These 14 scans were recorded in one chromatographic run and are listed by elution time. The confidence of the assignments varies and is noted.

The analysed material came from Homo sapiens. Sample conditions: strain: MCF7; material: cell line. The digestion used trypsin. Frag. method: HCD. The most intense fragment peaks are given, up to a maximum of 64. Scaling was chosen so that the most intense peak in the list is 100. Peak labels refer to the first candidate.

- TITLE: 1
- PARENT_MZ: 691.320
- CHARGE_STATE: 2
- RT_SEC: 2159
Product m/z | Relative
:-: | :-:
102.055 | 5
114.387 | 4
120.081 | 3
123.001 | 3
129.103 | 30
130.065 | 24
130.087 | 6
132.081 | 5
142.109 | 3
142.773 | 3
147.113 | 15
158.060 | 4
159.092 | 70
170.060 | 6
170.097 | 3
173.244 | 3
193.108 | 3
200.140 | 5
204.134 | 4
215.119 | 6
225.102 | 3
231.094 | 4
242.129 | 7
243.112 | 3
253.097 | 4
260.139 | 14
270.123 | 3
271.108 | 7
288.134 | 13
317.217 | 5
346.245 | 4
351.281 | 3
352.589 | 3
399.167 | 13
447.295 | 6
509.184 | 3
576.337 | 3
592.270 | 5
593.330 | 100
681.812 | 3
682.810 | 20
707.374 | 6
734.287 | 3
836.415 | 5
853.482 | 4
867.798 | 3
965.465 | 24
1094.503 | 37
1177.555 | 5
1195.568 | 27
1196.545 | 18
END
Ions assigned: 159.092: imm(W), 1094.503: y9, 129.103: y1-H2O, 1195.568: y10, 965.465: y8, 682.810: p-NH3++, 147.113: y1, 260.139: a2, 399.167: b3-H2O, 288.134: b2, 707.374: y6, 130.087: y1-NH3, 447.295: y4, 836.415: y7, 102.055: imm(E), 200.140: internal-AK, 1177.555: y10-H2O, 346.245: y3, 270.123: b2-H2O, 576.337: y5
Peptide call: WTEEEMETAKK (firm)
Modifications: none

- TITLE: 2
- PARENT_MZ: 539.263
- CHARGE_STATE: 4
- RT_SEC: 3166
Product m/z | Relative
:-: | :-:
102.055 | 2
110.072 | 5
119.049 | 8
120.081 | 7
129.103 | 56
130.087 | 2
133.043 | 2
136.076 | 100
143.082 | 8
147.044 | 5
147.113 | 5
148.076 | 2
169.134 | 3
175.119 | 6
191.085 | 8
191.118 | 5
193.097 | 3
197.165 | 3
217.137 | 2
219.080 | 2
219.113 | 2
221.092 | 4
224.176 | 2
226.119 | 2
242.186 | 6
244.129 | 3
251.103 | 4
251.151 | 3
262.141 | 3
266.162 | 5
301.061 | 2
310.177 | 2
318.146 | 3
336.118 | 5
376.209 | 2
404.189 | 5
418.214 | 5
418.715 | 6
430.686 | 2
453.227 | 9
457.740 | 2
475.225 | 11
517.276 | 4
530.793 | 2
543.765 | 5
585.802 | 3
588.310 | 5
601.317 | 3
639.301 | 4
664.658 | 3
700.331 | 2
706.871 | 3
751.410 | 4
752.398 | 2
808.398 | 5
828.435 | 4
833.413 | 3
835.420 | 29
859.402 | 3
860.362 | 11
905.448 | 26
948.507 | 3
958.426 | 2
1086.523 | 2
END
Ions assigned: 136.076: imm(Y), 905.448: y8, 475.225: y4, 453.227: y8++, 175.119: y1, 110.072: imm(H), 336.118: b3, 808.398: y7, 404.189: y3, 588.310: y5, 266.162: internal-HK, 221.092: b2, 517.276: y9++, 828.435: y14++, 193.097: a2, 706.871: y12++, 244.129: internal-N[+0.9840]K, 318.146: internal-PGY, 251.151: internal-IH, 585.802: y10++, 102.055: imm(E)
Peptide call: YGDYN[+0.9840]KEIHKPGYLANDR (firm)
Modifications: deamidation on N5

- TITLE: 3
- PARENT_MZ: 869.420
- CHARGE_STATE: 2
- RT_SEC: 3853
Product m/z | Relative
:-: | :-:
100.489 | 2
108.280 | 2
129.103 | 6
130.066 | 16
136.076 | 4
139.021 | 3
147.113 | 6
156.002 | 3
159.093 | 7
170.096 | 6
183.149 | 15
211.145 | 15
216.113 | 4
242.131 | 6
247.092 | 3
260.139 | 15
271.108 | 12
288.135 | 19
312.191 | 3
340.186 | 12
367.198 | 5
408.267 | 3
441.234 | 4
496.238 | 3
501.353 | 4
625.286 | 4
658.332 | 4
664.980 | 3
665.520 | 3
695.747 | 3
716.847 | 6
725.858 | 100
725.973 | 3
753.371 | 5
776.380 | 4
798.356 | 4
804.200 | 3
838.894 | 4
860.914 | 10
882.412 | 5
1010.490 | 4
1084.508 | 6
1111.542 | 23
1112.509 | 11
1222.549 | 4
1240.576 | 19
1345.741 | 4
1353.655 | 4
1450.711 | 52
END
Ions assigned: 725.858: y12++, 1450.711: y12, 1111.542: y9, 1240.576: y10, 288.135: b2, 183.149: internal-PL-CO, 211.145: internal-PL, 260.139: a2, 340.186: internal-PLE, 860.914: p-NH3++, 159.093: imm(W), 129.103: y1-H2O, 147.113: y1, 716.847: y12-H2O++, 882.412: y7, 367.198: y3, 753.371: y6, 1222.549: y10-H2O, 1010.490: y8, 625.286: y5, 1353.655: y11, 776.380: y13++, 136.076: imm(Y), 441.234: internal-TPLE, 496.238: y4, 312.191: internal-TPL
Peptide call: WTPLETQEKEEGYK (firm)
Modifications: none

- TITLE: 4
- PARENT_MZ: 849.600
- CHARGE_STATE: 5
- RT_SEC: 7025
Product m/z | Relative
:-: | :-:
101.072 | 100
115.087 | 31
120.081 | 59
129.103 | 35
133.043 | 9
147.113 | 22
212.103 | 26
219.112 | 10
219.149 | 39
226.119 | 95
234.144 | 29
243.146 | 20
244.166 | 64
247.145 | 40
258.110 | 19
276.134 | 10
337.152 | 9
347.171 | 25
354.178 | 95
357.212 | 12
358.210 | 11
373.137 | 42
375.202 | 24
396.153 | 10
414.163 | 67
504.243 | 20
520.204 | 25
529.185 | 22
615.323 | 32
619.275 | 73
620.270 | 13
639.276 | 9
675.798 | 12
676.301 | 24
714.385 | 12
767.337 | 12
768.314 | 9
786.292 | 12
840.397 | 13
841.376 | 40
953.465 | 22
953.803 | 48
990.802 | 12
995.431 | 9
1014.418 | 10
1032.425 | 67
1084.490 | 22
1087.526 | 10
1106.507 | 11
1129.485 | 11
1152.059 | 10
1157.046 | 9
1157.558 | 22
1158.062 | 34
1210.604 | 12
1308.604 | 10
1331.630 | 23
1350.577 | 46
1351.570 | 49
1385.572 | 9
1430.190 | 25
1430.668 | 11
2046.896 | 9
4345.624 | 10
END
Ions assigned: 101.072: imm(Q), 354.178: internal-PQQ, 619.275: b5, 414.163: internal-DPNS, 1032.425: b9, 244.166: y2, 120.081: imm(F), 953.803: y25+++, 373.137: internal-QED, 247.145: b2, 219.149: a2, 129.103: y1-H2O, 1158.062: y20++ 13C, 615.323: y5, 520.204: internal-FQED, 1430.190: y25++, 375.202: b3, 1157.558: y20++, 147.113: y1, 504.243: b4, 714.385: y6, 1129.485: b10, 358.210: y3, 1087.526: y9, 1014.418: b9-H2O, 133.043: imm(C(cam)), 1385.572: b12, 639.276: internal-PNSDPQ
Peptide call: VFQEDPNSDPQQPTFSLTAHLHQ[+0.9840]AHSQDVNC[+57.0215]VAWNPK (speculative) or VFQEDPNSDPQQPTFSLTAHLHQAHSQ[+0.9840]DVNC[+57.0215]VAWNPK (speculative) or VFQEDPNSDPQQPTFSLTAHLHQAHSQDVNC[+57.0215]VAWNPK as its M+1 isotope (speculative) or VFQEDPNSDPQQPTFSLTAHLHQAHSQDVN[+0.9840]C[+57.0215]VAWNPK (speculative)

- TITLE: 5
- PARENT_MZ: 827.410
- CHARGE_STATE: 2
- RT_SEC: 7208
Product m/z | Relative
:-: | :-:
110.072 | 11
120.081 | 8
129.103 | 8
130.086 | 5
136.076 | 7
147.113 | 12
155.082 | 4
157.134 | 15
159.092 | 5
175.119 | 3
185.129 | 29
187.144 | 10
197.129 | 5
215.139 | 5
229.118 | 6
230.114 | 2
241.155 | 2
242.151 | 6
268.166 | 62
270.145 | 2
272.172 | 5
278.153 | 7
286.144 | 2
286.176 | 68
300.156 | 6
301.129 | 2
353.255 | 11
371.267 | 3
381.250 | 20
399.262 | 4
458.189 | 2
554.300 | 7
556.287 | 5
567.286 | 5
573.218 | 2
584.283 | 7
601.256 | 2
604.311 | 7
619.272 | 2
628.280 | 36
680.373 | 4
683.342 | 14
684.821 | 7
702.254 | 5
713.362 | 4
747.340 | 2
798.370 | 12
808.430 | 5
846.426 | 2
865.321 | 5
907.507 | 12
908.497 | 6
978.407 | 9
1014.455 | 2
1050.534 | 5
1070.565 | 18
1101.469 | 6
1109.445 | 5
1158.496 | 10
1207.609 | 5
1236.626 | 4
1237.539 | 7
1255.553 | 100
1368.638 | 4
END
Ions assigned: 1255.553: y11, 286.176: b3, 268.166: b3-H2O, 628.280: y11++, 185.129: b2, 381.250: b4-H2O, 157.134: a2, 683.342: y5, 147.113: y1, 798.370: y6, 1158.496: y10, 187.144: internal-LT-CO, 129.103: y1-H2O, 1237.539: y11-H2O, 136.076: imm(Y), 278.153: y2, 554.300: y4, 684.821: y12++, 1101.469: y9, 197.129: internal-LT-H2O, 215.139: internal-LT, 130.086: y1-NH3, 399.262: b4, 155.082: internal-PG, 1368.638: y12, 371.267: a4, 619.272: y11-H2O++, 458.189: internal-PGSSE, 573.218: internal-PGSSEN[+0.9840], 1014.455: y8
Peptide call: ALTLPGSSEN[+0.9840]EYIMK (firm)
Modifications: deamidation on N10

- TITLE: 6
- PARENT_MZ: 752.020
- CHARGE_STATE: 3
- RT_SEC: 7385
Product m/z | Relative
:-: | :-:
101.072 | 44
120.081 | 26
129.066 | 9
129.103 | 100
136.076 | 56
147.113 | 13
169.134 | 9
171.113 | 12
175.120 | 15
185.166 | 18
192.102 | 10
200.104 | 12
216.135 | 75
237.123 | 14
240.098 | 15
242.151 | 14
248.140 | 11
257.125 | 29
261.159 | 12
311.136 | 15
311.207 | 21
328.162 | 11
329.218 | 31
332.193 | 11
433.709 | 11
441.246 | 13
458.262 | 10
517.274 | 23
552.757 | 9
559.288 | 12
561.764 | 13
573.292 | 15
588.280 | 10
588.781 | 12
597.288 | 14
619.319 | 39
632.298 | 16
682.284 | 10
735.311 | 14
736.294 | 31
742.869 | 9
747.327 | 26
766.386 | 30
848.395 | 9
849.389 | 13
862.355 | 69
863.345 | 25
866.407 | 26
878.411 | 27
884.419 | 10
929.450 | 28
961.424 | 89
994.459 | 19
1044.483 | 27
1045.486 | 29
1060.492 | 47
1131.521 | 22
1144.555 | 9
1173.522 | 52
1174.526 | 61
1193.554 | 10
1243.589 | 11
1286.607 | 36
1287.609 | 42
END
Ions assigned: 129.103: y1-H2O, 961.424: y9, 862.355: y8, 136.076: imm(Y), 1060.492: y10, 101.072: a1, 736.294: b6-NH3, 866.407: b7, 120.081: imm(F), 747.327: y7, 517.274: y5, 1131.521: y11, 994.459: b8, 632.298: y6, 735.311: b6-H2O, 147.113: y1, 441.246: internal-QALQ, 328.162: internal-QQA, 248.140: a2, 332.193: y3, 1193.554: b10, 682.284: b5, 848.395: b7-H2O
Peptide call: QFYDQALQQAVVDDDANNAK as its M+1 isotope (good)
Modifications: none

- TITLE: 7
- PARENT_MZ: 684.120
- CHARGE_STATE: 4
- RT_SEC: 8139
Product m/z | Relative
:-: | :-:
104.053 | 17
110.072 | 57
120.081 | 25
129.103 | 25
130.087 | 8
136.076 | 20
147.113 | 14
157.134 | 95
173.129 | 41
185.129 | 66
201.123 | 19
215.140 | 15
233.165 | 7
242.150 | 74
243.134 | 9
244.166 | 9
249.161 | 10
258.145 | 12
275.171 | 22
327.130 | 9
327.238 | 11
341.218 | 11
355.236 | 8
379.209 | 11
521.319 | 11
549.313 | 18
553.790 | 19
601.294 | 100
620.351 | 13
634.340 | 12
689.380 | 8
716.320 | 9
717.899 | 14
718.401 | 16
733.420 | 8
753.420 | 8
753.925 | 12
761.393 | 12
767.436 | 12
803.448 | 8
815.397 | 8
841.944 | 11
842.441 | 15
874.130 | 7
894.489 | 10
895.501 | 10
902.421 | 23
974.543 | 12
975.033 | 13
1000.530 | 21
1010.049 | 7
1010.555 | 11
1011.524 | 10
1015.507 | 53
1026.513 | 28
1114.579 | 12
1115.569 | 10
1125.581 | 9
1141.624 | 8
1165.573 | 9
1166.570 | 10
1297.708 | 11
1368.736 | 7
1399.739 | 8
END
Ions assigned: 601.294: y5, 157.134: a2, 242.150: b3, 185.129: b2, 110.072: imm(H), 1015.507: y9, 173.129: internal-IS-CO, 129.103: y1-H2O, 902.421: y8, 275.171: y2, 1000.530: y18++, 201.123: internal-IS, 215.140: internal-LQ[+0.9840]-CO, 147.113: y1, 258.145: y2-NH3, 1114.579: y10, 327.238: a4, 894.489: y16++, 716.320: y6, 327.130: internal-DPN, 243.134: internal-LQ[+0.9840], 815.397: y7, 355.236: b4, 130.087: y1-NH3, 874.130: y24+++
Peptide call: LAGLLQ[+0.9840]HPDPIVINHVISVDPNDQK (good) or LAGLLQHPDPIVINHVISVDPNDQK as its M+1 isotope (speculative)
A deamidated peptide is hard to tell from a heavier isotope of the unmodified one.
Modifications: deamidation on Q6

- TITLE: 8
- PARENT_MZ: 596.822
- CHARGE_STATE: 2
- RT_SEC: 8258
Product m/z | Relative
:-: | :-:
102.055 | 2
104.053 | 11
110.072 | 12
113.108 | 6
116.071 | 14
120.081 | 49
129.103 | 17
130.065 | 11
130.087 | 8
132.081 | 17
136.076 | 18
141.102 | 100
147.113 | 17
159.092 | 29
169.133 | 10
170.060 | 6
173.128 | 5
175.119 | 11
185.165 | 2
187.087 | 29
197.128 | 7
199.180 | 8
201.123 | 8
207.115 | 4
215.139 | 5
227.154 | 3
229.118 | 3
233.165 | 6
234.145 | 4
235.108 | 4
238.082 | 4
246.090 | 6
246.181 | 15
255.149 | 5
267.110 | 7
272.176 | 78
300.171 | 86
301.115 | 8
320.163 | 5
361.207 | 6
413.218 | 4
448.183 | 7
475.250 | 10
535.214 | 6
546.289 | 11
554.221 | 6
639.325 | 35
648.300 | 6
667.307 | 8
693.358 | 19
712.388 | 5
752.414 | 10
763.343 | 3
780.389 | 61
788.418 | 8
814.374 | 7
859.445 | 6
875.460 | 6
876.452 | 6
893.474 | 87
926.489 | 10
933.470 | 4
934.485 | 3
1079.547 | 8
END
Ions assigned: 893.474: y8, 300.171: b2, 272.176: a2, 780.389: y7, 120.081: imm(F), 159.092: imm(W), 693.358: y6, 129.103: y1-H2O, 147.113: y1, 246.181: y2, 546.289: y5, 475.250: y4, 130.087: y1-NH3, 201.123: internal-LS, 301.115: internal-AND, 1079.547: y9, 448.183: internal-FAND, 875.460: y8-H2O, 876.452: y8-NH3, 361.207: y3, 173.128: internal-LS-CO, 235.108: internal-SF, 207.115: internal-SF-CO
Peptide call: LWLSFANDVK (firm)
Modifications: none

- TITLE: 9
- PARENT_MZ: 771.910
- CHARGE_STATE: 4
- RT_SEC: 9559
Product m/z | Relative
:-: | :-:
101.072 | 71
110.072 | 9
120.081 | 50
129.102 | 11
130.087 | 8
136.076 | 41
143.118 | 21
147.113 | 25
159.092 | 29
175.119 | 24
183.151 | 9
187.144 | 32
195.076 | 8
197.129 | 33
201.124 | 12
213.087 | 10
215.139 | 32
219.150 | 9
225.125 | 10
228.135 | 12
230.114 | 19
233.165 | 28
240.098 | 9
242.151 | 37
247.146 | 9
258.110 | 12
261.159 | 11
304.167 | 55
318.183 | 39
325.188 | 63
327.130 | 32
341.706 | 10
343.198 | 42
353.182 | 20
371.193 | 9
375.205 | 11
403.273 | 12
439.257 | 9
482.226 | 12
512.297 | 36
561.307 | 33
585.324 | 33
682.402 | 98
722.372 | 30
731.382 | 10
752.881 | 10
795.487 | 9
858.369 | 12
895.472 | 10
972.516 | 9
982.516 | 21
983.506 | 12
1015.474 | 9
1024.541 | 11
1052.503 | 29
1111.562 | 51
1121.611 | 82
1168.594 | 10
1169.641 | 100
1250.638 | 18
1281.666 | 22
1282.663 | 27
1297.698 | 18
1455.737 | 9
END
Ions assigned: 682.402: y6, 1121.611: y10, 101.072: imm(Q), 325.188: b3-H2O, 343.198: b3, 512.297: y4, 561.307: y10++, 197.129: b2-H2O, 215.139: b2, 187.144: a2, 327.130: internal-PDN, 175.119: y1, 353.182: internal-LQE-H2O, 1250.638: y22++, 228.135: y6+++, 1024.541: y9, 341.706: y6++, 439.257: b4-NH3, 795.487: y7, 371.193: internal-LQE, 110.072: imm(H)
Peptide call: LTQLQELDLSNNHLETLPDNLGLSHLR as its M+1 isotope (good)
Modifications: none

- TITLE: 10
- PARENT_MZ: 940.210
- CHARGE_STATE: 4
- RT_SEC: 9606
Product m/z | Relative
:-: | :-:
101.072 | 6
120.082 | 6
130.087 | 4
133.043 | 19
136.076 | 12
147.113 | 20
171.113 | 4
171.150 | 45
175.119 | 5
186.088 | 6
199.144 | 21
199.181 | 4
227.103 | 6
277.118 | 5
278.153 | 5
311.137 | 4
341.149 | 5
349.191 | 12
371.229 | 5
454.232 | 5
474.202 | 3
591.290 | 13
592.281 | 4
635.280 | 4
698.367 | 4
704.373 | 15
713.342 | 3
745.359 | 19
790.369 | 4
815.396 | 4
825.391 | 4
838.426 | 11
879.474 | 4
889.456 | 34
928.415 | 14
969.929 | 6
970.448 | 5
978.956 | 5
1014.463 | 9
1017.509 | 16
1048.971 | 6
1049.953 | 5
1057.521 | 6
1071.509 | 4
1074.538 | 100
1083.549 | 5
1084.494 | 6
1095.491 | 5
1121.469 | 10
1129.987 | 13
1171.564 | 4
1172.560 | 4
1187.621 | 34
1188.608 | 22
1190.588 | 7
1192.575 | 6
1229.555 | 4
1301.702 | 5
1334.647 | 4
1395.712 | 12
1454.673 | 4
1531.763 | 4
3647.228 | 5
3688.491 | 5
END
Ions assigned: 1074.538: y10, 171.150: a2, 889.456: y8, 1187.621: y11, 199.144: b2, 147.113: y1, 133.043: imm(C(cam)), 1017.509: y9, 704.373: y6, 591.290: y5, 349.191: y3, 136.076: imm(Y), 186.088: internal-GQ, 227.103: internal-PE, 1057.521: y10-NH3, 1192.575: y21++, 101.072: imm(Q), 278.153: y2, 454.232: internal-PENL, 1531.763: y14, 1454.673: b27-H2O++, 1071.509: y19++, 1229.555: b22++, 815.396: y7-NH3, 171.113: internal-LG, 130.087: y1-NH3
Peptide call: VVPENLGLQEGTHELC[+57.0215]YN[+0.9840]TAC[+57.0215]ALIGQGQLNQAMK (speculative) or VVPENLGLQEGTHELC[+57.0215]YNTAC[+57.0215]ALIGQGQLNQAMK as its M+1 isotope (speculative) or VVPEN[+0.9840]LGLQEGTHELC[+57.0215]YNTAC[+57.0215]ALIGQGQLNQAMK (speculative) or VVPENLGLQ[+0.9840]EGTHELC[+57.0215]YNTAC[+57.0215]ALIGQGQLNQAMK (speculative)

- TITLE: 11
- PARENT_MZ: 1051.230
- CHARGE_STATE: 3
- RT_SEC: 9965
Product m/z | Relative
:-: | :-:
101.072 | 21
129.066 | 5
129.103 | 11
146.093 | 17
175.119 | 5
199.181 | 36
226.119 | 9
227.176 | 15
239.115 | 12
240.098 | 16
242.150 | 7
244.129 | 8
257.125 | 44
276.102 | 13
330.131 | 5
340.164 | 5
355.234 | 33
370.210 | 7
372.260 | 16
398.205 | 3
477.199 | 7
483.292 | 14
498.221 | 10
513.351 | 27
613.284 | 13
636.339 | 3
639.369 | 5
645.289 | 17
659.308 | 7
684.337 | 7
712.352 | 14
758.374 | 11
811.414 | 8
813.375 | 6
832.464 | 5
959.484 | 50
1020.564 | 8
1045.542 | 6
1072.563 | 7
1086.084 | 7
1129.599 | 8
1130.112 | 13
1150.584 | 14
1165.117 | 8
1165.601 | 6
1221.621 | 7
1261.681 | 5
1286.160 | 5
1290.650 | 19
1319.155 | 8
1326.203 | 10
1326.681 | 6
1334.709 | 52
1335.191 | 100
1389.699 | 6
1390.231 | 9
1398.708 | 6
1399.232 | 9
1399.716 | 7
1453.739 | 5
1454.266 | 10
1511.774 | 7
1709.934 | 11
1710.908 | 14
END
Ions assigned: 1334.709: y24++, 959.484: y8, 199.181: a2, 355.234: b3, 101.072: imm(Q), 227.176: b2, 483.292: b4, 129.103: y1-H2O, 1454.266: y26-NH3++, 1326.203: y24-NH3++, 1390.231: y25-NH3++, 1165.117: y21++, 1129.599: y20++, 1020.564: y18++, 1086.084: y19++, 242.150: internal-ALG, 684.337: internal-PPENFV, 1072.563: y9, 370.210: internal-IQQ, 1389.699: y25-H2O++, 1398.708: y25++, 1286.160: y23++, 1453.739: b13-H2O, 636.339: y5
Peptide call: LIQQPQNASMFVNRPALGILPPENFVEK as its M+1 isotope (tentative) or LIQQPQN[+0.9840]ASMFVNRPALGILPPENFVEK (speculative) or LIQQPQ[+0.9840]NASMFVNRPALGILPPENFVEK (speculative)

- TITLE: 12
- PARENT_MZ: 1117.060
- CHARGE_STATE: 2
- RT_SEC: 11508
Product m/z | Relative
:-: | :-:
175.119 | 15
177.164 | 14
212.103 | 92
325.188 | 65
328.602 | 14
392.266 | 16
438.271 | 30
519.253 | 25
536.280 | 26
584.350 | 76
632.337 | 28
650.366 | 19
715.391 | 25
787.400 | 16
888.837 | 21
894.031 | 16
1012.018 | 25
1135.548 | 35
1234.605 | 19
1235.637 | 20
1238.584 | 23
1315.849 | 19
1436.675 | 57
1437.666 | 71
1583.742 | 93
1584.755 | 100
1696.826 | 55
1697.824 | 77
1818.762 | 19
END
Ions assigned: 1584.755: y13 13C, 1583.742: y13, 212.103: b2, 1697.824: y14 13C, 584.350: y5, 1437.666: y12 13C, 325.188: internal-PNL, 1436.675: y12, 1696.826: y14, 1135.548: y9, 438.271: internal-PNLL, 632.337: b6-NH3, 536.280: b5, 715.391: y6, 519.253: b5-NH3, 1234.605: y10, 175.119: y1
Peptide call: PNPNLLFSDVYQEMPAQLR as its M+1 isotope (good)
Modifications: none

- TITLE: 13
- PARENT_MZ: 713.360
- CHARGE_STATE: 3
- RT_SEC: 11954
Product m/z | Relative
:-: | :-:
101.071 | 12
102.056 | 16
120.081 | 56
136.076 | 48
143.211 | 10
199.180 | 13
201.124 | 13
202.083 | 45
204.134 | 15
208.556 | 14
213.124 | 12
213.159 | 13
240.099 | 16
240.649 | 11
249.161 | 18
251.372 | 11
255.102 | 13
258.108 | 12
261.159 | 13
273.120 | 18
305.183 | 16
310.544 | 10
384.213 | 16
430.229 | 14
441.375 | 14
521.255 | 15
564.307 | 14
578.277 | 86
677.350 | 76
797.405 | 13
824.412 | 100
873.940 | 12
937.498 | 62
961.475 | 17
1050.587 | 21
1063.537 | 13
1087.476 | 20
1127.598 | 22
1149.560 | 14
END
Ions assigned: 824.412: y8, 578.277: y6, 677.350: y7, 937.498: y9, 120.081: imm(F), 202.083: b2, 1050.587: y10, 1087.476: b10, 273.120: b3, 305.183: y3, 102.056: imm(E), 240.099: internal-EQ-H2O, 204.134: y2, 521.255: y5, 201.124: internal-TV, 261.159: internal-LF, 258.108: internal-EQ, 101.071: imm(Q)
Peptide call: NSAVETVEQELLFVGSETGK as its M+1 isotope (good)
Modifications: none

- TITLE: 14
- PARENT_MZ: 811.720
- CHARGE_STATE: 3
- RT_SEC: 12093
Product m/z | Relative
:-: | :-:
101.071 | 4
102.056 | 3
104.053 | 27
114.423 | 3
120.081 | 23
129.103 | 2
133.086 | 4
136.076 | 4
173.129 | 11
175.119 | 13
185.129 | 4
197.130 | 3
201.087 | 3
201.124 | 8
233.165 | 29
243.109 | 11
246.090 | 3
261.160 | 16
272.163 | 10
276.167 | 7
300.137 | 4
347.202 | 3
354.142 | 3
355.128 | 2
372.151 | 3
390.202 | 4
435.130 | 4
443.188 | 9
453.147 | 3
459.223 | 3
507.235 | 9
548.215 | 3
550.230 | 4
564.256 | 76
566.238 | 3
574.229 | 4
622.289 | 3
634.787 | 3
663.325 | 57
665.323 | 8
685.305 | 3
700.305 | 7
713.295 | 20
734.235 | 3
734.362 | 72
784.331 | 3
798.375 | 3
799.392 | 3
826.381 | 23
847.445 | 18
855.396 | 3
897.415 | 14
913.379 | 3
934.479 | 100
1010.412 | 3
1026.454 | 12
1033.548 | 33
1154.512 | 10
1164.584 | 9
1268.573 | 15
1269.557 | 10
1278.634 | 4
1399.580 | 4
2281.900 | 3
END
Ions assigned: 934.479: y9, 564.256: y5, 734.362: y7, 663.325: y6, 1033.548: y10, 233.165: a2, 104.053: imm(M), 120.081: imm(F), 826.381: b6, 713.295: b5, 847.445: y8, 261.160: b2, 1268.573: b10, 897.415: b7, 175.119: y1, 1026.454: b8, 243.109: internal-QN, 173.129: internal-SI-CO, 1154.512: b9, 272.163: internal-SIA, 507.235: y4, 1164.584: y11, 443.188: internal-AEQN, 201.124: internal-SI, 276.167: y2, 101.071: imm(Q), 136.076: imm(Y), 550.230: b4, 1278.634: y12, 435.130: internal-EC[+57.0215]Y-H2O, 390.202: b3, 185.129: internal-IA, 372.151: internal-EQN, 246.090: internal-NM, 685.305: a5, 102.056: imm(E), 459.223: y9-NH3++, 354.142: internal-EQN-H2O, 453.147: internal-EC[+57.0215]Y, 347.202: y3, 201.087: internal-AE
Peptide call: FIEC[+57.0215]YIAEQNMVSIAVGC[+57.0215]ATR as its M+1 isotope (good)
Modifications: carbamidomethylation on C4 and carbamidomethylation on C18